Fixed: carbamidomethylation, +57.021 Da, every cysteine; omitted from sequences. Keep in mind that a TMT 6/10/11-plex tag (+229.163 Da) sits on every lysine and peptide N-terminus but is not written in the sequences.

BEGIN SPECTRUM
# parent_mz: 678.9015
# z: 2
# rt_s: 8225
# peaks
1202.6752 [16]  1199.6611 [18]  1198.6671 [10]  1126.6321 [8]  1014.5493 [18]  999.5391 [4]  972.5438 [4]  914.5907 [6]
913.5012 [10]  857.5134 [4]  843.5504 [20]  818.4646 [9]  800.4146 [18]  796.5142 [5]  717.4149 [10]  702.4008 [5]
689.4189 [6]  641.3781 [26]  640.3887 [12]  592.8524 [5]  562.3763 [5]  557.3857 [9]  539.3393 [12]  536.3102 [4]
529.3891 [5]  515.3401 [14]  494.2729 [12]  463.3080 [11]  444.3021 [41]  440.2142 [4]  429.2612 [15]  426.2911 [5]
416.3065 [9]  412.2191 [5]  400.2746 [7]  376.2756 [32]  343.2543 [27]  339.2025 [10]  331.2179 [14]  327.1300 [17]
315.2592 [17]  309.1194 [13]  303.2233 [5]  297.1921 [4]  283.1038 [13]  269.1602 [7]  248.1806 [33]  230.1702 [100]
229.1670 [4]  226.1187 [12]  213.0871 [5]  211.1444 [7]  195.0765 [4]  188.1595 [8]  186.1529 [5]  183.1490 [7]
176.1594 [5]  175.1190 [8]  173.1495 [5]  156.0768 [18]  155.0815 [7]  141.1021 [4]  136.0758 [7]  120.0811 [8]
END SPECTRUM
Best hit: LTICTYK (prob. 99%)
PTMs: only the fixed ones; Theoretical neutral mass: 1355.7889 Da; Error: -0.3 ppm; Matched intensity: 45%; Protein: Serine-protein kinase ATM (ATM, Q13315); Location: 2750-2756; Organism: Homo sapiens; Neutral mass: 1355.788 Da
Explained peaks:
y1 376.2756
y2 539.3393
y3 640.3887
y4 800.4146
y5 913.5012
y6 1014.5493
b1 343.2543
b2 444.3021
b3 557.3857
b4 717.4149
b5 818.4646
b2-H2O 426.2911
a1 315.2592
a2 416.3065
a3 529.3891
a4 689.4189
immonium Y 136.0758
cleaved tag 230.1702
Probable co-eluting peptide: TIAPALVSK, charge 2, m/z 679.45; its peaks: y2 463.3080, b3 515.3401, y3 562.3763, b6 796.5142, y6 843.5504, y7 914.5907

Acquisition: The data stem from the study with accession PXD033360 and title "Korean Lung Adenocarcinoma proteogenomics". The sample comes from Homo sapiens. Recorded for this sample: material: lung tissue; clinical group: never-smoker lung adenocarcinoma without EGFR or ALK alteration; extract: tryptic peptides, high-pH reversed-phase fraction, global proteome; fraction: 1. The protease used was trypsin. Fragmentation by HCD; spectra measured on Q Exactive.